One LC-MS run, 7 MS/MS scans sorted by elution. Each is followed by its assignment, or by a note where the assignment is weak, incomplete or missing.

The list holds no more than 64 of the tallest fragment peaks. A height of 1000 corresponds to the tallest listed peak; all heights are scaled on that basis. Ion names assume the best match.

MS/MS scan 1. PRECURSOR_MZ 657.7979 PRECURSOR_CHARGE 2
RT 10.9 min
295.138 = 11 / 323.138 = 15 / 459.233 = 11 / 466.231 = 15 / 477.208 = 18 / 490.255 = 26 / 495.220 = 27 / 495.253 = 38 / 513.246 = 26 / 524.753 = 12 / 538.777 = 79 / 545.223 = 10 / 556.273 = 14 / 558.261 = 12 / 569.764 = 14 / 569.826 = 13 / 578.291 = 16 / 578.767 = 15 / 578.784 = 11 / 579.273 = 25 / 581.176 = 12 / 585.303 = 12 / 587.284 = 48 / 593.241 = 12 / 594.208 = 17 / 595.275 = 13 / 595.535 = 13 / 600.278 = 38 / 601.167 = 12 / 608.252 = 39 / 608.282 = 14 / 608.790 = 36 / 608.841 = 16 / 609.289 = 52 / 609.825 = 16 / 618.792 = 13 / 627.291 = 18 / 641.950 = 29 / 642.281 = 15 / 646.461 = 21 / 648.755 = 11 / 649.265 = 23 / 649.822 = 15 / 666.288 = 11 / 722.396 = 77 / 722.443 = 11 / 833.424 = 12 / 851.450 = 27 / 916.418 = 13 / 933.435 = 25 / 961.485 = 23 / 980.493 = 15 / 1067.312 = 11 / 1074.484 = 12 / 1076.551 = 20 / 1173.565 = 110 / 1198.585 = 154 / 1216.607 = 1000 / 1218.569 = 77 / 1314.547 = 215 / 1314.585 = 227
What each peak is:
  490.26 y9++
  495.22 b5-H3PO4
  538.78 y10++
  666.29 b7-H3PO4
  722.40 y7
  833.42 y8-H2O
  851.45 y8
  933.44 b10-H3PO4
  961.49 y9-H2O
  1076.55 y10
  1314.59 precursor
Match: AS(+79.97)PQENGPAVHK, strong, 90%
Mods: phosphorylation on S2; Share of listed intensity explained: 19%; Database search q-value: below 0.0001; Protein's organism: Homo sapiens

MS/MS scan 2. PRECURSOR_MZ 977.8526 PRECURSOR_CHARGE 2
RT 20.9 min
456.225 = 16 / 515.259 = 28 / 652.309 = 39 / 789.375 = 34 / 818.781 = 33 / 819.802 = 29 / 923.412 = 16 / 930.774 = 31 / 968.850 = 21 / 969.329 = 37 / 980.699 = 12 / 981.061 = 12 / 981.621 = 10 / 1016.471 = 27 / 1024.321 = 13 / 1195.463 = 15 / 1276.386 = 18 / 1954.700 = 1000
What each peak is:
  515.26 y4
  652.31 y5
  789.38 y6
  818.78 y11-NH3++
  968.85 precursor-H2O++
  969.33 precursor-NH3++
  1195.46 y8
  1954.70 precursor
Match: DWQSY(+79.97)Y(+79.97)YHHPQDR, very weak, 35% or DWQSY(+79.97)YY(+79.97)HHPQDR, very weak, 25% or DWQS(+79.97)YY(+79.97)YHHPQDR, very weak, 15% or DWQS(+79.97)YYY(+79.97)HHPQDR, very weak, 10%
Too few site-determining ions to place the modification firmly.
Protein's organism: Homo sapiens

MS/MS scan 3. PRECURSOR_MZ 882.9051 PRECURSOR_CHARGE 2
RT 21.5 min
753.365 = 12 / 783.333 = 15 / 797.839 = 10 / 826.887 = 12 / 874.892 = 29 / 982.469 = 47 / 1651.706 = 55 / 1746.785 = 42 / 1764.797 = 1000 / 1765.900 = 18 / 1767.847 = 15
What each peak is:
  753.37 y7
  783.33 b6
  982.47 y9
  1651.71 y14
  1764.80 precursor
Match: LPEY(+79.97)TVTQESGPAHR, weak, 55%

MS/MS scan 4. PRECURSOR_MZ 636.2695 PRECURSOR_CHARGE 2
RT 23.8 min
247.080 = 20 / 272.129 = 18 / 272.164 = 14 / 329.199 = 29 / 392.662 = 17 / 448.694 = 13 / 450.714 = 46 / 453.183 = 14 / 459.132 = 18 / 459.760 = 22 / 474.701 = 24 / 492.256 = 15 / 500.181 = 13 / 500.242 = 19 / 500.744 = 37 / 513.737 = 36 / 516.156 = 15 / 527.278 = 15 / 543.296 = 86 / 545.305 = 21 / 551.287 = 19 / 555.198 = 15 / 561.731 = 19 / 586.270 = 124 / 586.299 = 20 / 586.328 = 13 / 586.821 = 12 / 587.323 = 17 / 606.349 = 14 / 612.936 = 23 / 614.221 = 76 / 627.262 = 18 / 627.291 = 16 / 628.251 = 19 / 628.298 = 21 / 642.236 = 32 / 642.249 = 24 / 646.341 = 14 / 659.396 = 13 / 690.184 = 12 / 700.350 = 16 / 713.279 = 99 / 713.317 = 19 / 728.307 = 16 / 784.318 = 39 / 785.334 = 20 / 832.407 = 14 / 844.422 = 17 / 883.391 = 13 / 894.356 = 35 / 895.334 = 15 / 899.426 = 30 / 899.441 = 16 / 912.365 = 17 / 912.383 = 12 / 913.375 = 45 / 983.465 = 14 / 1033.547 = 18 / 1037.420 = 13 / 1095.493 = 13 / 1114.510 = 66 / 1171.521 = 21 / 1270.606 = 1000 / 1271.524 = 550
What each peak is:
  247.08 b2
  392.66 y6++
  555.20 y3
  627.26 precursor-H2O++
  642.24 y4
  713.28 y5
  784.32 y6
  894.36 y7-H2O
  895.33 y7-NH3
  912.37 y7
  1271.52 precursor
Match: DMLQAASHY(+79.97)R, weak, 45% or DMLQAAS(+79.97)HYR, weak, 45%
Too few site-determining ions to place the modification firmly.
Protein's organism: Homo sapiens

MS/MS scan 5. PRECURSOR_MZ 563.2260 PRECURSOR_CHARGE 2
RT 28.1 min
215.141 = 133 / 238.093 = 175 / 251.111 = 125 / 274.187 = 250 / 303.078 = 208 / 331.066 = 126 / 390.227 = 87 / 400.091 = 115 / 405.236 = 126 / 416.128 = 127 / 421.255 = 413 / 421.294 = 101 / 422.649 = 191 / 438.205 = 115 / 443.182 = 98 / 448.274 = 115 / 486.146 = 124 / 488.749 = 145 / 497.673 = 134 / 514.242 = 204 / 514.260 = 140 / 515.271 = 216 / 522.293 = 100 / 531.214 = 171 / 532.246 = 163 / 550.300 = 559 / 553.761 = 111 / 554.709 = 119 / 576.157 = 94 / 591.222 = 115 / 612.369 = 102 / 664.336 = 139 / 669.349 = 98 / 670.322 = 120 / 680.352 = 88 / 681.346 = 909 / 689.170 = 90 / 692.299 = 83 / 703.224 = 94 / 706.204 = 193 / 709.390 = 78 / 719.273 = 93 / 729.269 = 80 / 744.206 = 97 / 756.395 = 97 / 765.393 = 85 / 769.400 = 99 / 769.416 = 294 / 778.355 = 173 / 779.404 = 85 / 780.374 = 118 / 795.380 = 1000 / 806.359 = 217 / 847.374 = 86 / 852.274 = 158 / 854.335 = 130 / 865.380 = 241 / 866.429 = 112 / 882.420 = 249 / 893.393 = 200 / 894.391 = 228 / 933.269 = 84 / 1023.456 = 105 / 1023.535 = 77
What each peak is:
  274.19 y2
  303.08 a2
  331.07 b2
  421.26 y3
  514.24 precursor-H3PO4++
  550.30 y4
  554.71 precursor-NH3++
  576.16 b4
  681.35 y5
  778.36 y6-NH3
  795.38 y6
  852.27 b6
  865.38 y7-NH3
  882.42 y7
Match: Y(+79.97)SNMEFVR, very strong, 99%
Mods: phosphorylation on Y1; Share of listed intensity explained: 43%; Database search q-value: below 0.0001; Protein's organism: Homo sapiens

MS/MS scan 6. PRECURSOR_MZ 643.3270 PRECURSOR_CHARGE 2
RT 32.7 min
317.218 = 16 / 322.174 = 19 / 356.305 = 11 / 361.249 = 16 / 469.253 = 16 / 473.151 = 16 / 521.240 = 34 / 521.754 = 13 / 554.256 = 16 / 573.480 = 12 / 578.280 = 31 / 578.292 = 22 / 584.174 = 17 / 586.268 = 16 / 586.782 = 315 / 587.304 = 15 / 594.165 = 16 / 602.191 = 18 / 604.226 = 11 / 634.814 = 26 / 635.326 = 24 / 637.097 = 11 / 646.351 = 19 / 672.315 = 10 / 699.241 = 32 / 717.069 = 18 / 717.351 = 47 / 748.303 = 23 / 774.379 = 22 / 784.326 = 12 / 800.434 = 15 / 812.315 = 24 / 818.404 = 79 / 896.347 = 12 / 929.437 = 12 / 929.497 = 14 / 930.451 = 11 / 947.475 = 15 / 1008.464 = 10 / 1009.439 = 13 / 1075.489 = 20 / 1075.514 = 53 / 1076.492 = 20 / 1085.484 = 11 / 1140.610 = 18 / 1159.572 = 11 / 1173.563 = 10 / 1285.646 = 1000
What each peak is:
  322.17 b3-H2O
  361.25 y3
  578.28 y9-NH3++
  586.78 y9++
  634.81 precursor-NH3++
  699.24 internal-PEQTY(+79.97)
  717.35 y5
  784.33 a6
  812.32 b6
  818.40 y6
  929.44 y7-NH3
  1008.46 b8-H2O
  1009.44 b8-NH3
  1075.51 y8
  1285.65 precursor
Match: IPEQTY(+79.97)ITLK, very strong, 98%
Mods: phosphorylation on Y6; Share of listed intensity explained: 76%; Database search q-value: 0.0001; Protein's organism: Homo sapiens

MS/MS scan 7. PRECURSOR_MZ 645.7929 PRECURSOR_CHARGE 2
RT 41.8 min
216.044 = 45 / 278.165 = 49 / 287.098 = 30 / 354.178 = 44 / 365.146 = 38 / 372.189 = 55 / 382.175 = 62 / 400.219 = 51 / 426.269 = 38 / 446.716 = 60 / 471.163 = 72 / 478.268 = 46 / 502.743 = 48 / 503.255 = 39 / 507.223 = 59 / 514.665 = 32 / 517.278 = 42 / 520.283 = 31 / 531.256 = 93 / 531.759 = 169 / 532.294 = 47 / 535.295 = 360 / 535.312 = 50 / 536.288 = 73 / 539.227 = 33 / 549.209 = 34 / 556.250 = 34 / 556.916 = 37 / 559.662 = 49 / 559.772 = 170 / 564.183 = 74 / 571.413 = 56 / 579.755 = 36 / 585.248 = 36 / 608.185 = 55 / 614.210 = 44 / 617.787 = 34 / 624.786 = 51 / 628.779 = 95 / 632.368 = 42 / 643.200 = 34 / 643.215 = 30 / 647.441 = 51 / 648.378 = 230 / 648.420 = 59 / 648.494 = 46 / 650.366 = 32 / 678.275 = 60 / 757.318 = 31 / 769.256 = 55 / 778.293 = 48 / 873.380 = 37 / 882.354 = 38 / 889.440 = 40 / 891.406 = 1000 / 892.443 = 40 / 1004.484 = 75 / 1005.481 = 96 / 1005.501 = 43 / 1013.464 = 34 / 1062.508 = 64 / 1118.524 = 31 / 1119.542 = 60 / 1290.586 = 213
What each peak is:
  287.10 b4
  382.18 b5-H2O
  471.16 internal-GGIY(+79.97)
  478.27 y4
  502.74 y8++
  517.28 y5-H2O
  531.26 y9++
  535.30 y5
  559.77 y10++
  643.22 b6
  648.38 y6
  873.38 y7-H2O
  882.35 b9-H2O
  891.41 y7
  1004.48 y8
  1118.52 y10
Match: GDGGIY(+79.97)IGSIMK, very strong, 99%
Mods: phosphorylation on Y6; Share of listed intensity explained: 48%; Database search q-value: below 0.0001

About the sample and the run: Material from Homo sapiens was analysed. Recorded for this sample: strain: HEK293T; material: cell lysate; extract: TiO2 phosphopeptide enrichment. Peptides were generated by digestion with trypsin.